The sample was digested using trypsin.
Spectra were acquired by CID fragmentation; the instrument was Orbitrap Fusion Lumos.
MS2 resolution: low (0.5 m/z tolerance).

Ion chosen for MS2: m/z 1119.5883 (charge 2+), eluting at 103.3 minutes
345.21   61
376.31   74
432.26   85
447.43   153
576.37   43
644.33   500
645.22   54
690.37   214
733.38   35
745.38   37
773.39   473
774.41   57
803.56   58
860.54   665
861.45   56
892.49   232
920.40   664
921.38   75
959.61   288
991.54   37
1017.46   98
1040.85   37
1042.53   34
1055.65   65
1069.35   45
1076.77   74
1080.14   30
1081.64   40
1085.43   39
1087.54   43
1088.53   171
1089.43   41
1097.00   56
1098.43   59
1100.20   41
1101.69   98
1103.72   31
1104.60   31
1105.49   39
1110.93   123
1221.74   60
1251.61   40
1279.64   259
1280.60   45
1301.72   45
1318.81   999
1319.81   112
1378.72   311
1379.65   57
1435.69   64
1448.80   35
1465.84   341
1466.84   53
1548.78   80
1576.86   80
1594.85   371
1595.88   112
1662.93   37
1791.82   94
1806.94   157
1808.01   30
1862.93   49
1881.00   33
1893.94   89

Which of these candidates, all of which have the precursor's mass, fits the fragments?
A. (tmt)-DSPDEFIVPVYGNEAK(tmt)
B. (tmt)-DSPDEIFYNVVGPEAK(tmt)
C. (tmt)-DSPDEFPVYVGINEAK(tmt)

Final answer: C, (tmt)-DSPDEFPVYVGINEAK(tmt). Ion matches (b and y): 19 for A, 16 for B and 27 for C.

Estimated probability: 0.99
Matched peaks:
| m/z | ion |
|---|---|
| 1318.81 | y10 |
| 860.54 | y6 |
| 920.40 | b6 |
| 644.33 | b4 |
| 773.39 | b5 |
| 1594.85 | y12 |
| 1465.84 | y11 |
| 1378.72 | b10 |
| 959.61 | y7 |
| 1279.64 | b9 |
| 892.49 | a6 |
| 690.37 | y4 |
| 1088.53 | a8 |
| 1806.94 | y14 |
| 447.43 | y2 |
| 1110.93 | precursor-H2O++ |
| 1319.81 | y10 iso1 |
| 1595.88 | y12 iso1 |
| 1017.46 | b7 |
| 1791.82 | b14 |
| 1893.94 | y15 |
| 432.26 | b2 |
| 1576.86 | y12-H2O |
| 1548.78 | b12 |
| 921.38 | b6 iso1 |
| 376.31 | y1 |
| 1435.69 | b11 |
| 345.21 | b1 |
| 1221.74 | y9 |
| 1098.43 | b8-H2O |
| 803.56 | y5 |
| 1379.65 | b10 iso1 |
| 774.41 | b5 iso1 |
| 861.45 | y6 iso1 |
| 645.22 | b4 iso1 |
| 1466.84 | y11 iso1 |
| 1862.93 | b15 |
| 1280.60 | b9 iso1 |
| 1301.72 | y10-NH3 |
| 576.37 | y3 |
| 1251.61 | a9 |
| 1662.93 | b13 |
| 745.38 | a5 |
| 1448.80 | y11-NH3 |
| 733.38 | y11++ |
| 1104.60 | y8-H2O |
| 1808.01 | y14 iso1 |